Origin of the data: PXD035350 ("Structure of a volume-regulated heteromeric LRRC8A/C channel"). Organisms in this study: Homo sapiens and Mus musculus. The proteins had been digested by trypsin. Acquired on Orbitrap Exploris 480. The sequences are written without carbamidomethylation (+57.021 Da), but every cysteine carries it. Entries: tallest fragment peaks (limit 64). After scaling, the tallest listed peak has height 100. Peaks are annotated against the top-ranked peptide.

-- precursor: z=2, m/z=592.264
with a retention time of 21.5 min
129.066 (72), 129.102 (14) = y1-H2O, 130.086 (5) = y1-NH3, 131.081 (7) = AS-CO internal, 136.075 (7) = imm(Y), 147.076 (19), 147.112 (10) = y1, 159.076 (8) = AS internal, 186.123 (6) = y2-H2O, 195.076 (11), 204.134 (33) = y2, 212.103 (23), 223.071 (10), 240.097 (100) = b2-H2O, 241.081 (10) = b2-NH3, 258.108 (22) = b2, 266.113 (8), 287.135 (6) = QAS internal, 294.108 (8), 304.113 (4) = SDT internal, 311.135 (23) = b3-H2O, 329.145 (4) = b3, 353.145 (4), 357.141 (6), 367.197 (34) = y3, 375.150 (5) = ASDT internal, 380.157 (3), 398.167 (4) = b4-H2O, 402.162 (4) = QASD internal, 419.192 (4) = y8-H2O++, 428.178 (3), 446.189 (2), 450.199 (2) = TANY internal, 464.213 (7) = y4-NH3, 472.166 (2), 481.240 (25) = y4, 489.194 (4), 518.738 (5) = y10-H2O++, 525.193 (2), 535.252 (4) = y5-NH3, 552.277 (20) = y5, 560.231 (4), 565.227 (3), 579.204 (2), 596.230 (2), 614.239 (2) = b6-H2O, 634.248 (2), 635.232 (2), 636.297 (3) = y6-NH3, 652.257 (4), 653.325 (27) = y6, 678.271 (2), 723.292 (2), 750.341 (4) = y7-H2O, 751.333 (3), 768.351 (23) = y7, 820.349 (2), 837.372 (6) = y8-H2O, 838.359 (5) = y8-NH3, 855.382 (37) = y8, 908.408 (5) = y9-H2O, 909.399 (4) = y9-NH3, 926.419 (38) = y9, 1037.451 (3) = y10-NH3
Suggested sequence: EQASDTANYGK - confident, 99%
Molecular formula: C48H74N14O21
Monoisotopic mass: 1182.5153 Da
Matched intensity: 72%
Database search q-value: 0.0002
Measured neutral mass: 1182.513 Da
Order taken from the database: E1-Q2